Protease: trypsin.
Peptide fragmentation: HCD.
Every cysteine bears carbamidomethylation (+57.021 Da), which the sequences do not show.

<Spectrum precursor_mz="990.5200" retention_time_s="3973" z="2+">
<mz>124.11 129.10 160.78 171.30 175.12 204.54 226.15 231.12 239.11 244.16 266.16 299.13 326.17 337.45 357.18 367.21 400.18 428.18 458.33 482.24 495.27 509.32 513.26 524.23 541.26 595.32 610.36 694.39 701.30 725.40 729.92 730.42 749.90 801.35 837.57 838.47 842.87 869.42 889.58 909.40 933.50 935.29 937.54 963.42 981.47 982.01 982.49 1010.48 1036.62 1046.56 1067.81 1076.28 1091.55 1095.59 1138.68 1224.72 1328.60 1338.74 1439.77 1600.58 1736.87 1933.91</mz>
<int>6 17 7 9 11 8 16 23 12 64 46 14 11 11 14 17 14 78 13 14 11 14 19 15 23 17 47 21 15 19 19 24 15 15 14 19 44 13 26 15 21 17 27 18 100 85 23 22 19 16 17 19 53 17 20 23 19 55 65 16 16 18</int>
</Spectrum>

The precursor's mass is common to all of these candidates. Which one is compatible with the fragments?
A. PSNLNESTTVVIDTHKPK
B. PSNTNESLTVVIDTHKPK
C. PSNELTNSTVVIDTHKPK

Candidate C: PSNELTNSTVVIDTHKPK.

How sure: 99%
Peaks accounted for:
  129.10 y1-18
  226.15 y2-18
  244.16 y2
  299.13 b3
  357.18 internal NEL
  400.18 a4
  428.18 b4
  482.24 internal DTHK
  509.32 y4
  513.26 a5
  524.23 b5-17
  541.26 b5
  610.36 y5
  725.40 y6
  838.47 y7
  937.54 y8
  982.01 parent-17^2+
  1036.62 y9
  1338.74 y12
  1439.77 y13
  1736.87 b16